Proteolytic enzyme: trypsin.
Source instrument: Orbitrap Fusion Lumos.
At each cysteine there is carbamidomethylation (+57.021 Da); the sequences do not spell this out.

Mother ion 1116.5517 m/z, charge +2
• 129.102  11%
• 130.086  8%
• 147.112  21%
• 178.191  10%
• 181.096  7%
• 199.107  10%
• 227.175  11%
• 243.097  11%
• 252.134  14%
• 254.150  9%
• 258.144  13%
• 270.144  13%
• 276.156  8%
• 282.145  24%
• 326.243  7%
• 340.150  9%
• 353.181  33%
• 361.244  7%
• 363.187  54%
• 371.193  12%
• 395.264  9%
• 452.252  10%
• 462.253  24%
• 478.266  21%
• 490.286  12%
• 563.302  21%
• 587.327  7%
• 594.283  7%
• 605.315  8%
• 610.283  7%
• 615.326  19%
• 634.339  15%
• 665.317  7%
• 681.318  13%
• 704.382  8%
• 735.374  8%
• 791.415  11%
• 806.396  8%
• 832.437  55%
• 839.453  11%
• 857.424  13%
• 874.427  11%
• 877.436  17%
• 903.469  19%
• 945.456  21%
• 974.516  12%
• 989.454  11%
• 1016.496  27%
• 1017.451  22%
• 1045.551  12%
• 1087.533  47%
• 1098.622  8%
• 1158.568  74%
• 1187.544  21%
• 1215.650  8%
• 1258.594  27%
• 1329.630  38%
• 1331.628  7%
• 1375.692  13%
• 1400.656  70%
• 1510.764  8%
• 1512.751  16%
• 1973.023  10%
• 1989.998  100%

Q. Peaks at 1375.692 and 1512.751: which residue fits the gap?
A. The residue mass of histidine (H) is 137.059, which matches the gap of 137.059.

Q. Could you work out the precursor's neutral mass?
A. Applying (m/z − 1.00728) × 2 yields 2231.089 Da.

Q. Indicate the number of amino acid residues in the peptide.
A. It has 22 residues.

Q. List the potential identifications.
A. (ac)-AEPPSPVHCVAAAAPTATVSEK, probability 0.99

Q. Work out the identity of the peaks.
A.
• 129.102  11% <y1-H2O>
• 130.086  8% <y1-NH3>
• 147.112  21% <y1>
• 178.191  10% <?>
• 181.096  7% <internal-PT-H2O>
• 199.107  10% <internal-PT>
• 227.175  11% <?>
• 243.097  11% <b2>
• 252.134  14% <internal-APT-H2O>
• 254.150  9% <?>
• 258.144  13% <y2-H2O>
• 270.144  13% <internal-APT>
• 276.156  8% <y2>
• 282.145  24% <internal-PPS>
• 326.243  7% <?>
• 340.150  9% <b3>
• 353.181  33% <?>
• 361.244  7% <?>
• 363.187  54% <y3>
• 371.193  12% <internal-PTAT>
• 395.264  9% <?>
• 452.252  10% <?>
• 462.253  24% <y4>
• 478.266  21% <internal-PPSPV>
• 490.286  12% <?>
• 563.302  21% <y5>
• 587.327  7% <?>
• 594.283  7% <b11++>
• 605.315  8% <?>
• 610.283  7% <?>
• 615.326  19% <internal-PPSPVH>
• 634.339  15% <y6>
• 665.317  7% <b13++>
• 681.318  13% <?>
• 704.382  8% <?>
• 735.374  8% <y7>
• 791.415  11% <?>
• 806.396  8% <y16++>
• 832.437  55% <y8>
• 839.453  11% <?>
• 857.424  13% <b8>
• 874.427  11% <?>
• 877.436  17% <?>
• 903.469  19% <y9>
• 945.456  21% <?>
• 974.516  12% <y10>
• 989.454  11% <a9>
• 1016.496  27% <?>
• 1017.451  22% <b9>
• 1045.551  12% <y11>
• 1087.533  47% <?>
• 1098.622  8% <?>
• 1158.568  74% <?>
• 1187.544  21% <b11>
• 1215.650  8% <y13>
• 1258.594  27% <b12>
• 1329.630  38% <b13>
• 1331.628  7% <?>
• 1375.692  13% <y14>
• 1400.656  70% <b14>
• 1510.764  8% <?>
• 1512.751  16% <y15>
• 1973.023  10% <?>
• 1989.998  100% <y20>

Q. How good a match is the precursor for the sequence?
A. Error -0.2 ppm vs. calculated m/z 1116.5519.

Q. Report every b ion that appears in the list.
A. b2, b3, b8, b9, b11, b12, b13 and b14.

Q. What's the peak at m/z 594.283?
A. Identity of m/z 594.283: b11++ - the first 11 residues (AEPPSPVHCVA), charge 2+.

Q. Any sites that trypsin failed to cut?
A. No missed cleavages.